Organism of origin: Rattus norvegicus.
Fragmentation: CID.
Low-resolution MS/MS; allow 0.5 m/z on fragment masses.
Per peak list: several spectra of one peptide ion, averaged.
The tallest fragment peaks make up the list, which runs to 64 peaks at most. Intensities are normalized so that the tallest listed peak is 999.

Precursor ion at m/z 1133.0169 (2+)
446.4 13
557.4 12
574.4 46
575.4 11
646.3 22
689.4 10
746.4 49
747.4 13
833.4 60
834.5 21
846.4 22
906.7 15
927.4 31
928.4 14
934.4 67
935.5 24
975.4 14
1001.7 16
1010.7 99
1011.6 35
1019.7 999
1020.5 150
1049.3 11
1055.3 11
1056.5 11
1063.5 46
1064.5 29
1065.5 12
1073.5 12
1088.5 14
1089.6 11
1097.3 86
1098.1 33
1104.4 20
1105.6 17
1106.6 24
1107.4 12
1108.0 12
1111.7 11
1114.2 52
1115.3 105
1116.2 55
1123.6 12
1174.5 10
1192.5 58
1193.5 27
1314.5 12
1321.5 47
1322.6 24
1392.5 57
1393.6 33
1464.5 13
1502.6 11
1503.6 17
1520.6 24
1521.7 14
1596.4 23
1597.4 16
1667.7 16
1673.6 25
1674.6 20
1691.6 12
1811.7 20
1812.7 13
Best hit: QVPEGSFQAEEETSGDQTLGR
How sure: firm
Elemental formula: C93H145N27O39
Theoretical neutral mass: 2264.0193 Da
Intensity explained: 65%
Backbone bonds with an ion: 11 of 20
Order not shown by the fragments: Q1-V2, P3-E4, G5-F7, G15-D16, Q17-R21
Marked peaks: y5 (574.4); y5 iso1 (575.4); y7 (746.4); y7 iso1 (747.4); y8 (833.4); b9-NH3 (927.4); b9-NH3 iso1 (928.4); y9 (934.4); y9 iso1 (935.5); y19-H2O++ (1010.7); y19++ (1019.7); y10 (1063.5); y10 iso1 (1064.5); b10 (1073.5); y11 (1192.5); y11 iso1 (1193.5); y12 (1321.5); y12 iso1 (1322.6); y13 (1392.5); y13 iso1 (1393.6); y14 (1520.6); y14 iso1 (1521.7); b16-H2O (1673.6); y17 (1811.7); y17 iso1 (1812.7)